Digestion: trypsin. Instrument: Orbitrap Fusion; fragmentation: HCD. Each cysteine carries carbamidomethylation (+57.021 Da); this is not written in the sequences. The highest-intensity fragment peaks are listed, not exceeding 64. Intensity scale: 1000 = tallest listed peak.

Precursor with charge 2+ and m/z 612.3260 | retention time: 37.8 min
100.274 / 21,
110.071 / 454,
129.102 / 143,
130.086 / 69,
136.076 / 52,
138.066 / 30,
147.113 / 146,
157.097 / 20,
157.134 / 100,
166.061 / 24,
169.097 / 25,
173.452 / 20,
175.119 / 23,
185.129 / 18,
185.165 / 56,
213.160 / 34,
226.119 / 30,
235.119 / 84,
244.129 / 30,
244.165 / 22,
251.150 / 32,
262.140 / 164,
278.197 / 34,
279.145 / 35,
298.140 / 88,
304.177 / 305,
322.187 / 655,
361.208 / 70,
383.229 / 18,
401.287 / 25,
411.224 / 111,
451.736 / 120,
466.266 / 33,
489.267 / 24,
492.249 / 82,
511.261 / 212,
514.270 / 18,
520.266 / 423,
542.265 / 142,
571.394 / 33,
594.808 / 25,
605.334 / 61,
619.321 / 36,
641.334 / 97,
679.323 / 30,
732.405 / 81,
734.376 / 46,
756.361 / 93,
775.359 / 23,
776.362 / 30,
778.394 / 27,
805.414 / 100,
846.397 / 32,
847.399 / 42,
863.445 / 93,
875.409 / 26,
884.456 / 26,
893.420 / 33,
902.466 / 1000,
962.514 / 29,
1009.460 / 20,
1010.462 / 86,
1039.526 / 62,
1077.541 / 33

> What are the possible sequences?
AIHPAELMVDK
Estimated confidence: firm

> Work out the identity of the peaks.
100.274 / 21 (n/a),
110.071 / 454 (immonium H),
129.102 / 143 (y1-H2O),
130.086 / 69 (y1-NH3),
136.076 / 52 (n/a),
138.066 / 30 (n/a),
147.113 / 146 (y1),
157.097 / 20 (n/a),
157.134 / 100 (a2),
166.061 / 24 (n/a),
169.097 / 25 (internal-PA),
173.452 / 20 (n/a),
175.119 / 23 (n/a),
185.129 / 18 (b2),
185.165 / 56 (n/a),
213.160 / 34 (n/a),
226.119 / 30 (n/a),
235.119 / 84 (internal-HP),
244.129 / 30 (y2-H2O),
244.165 / 22 (n/a),
251.150 / 32 (internal-IH),
262.140 / 164 (y2),
278.197 / 34 (n/a),
279.145 / 35 (n/a),
298.140 / 88 (internal-PAE),
304.177 / 305 (b3-H2O),
322.187 / 655 (b3),
361.208 / 70 (y3),
383.229 / 18 (n/a),
401.287 / 25 (n/a),
411.224 / 111 (internal-PAEL),
451.736 / 120 (y8 2+),
466.266 / 33 (n/a),
489.267 / 24 (n/a),
492.249 / 82 (y4),
511.261 / 212 (y9-H2O 2+),
514.270 / 18 (n/a),
520.266 / 423 (y9 2+),
542.265 / 142 (internal-PAELM),
571.394 / 33 (n/a),
594.808 / 25 (n/a),
605.334 / 61 (y5),
619.321 / 36 (b6),
641.334 / 97 (internal-PAELMV),
679.323 / 30 (n/a),
732.405 / 81 (b7),
734.376 / 46 (y6),
756.361 / 93 (n/a),
775.359 / 23 (n/a),
776.362 / 30 (n/a),
778.394 / 27 (n/a),
805.414 / 100 (y7),
846.397 / 32 (n/a),
847.399 / 42 (n/a),
863.445 / 93 (b8),
875.409 / 26 (n/a),
884.456 / 26 (y8-H2O),
893.420 / 33 (n/a),
902.466 / 1000 (y8),
962.514 / 29 (b9),
1009.460 / 20 (n/a),
1010.462 / 86 (n/a),
1039.526 / 62 (y9),
1077.541 / 33 (b10)

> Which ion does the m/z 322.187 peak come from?
The peak at m/z 322.187 is the ion b3, which here means the first 3 residues (AIH), charge 1+.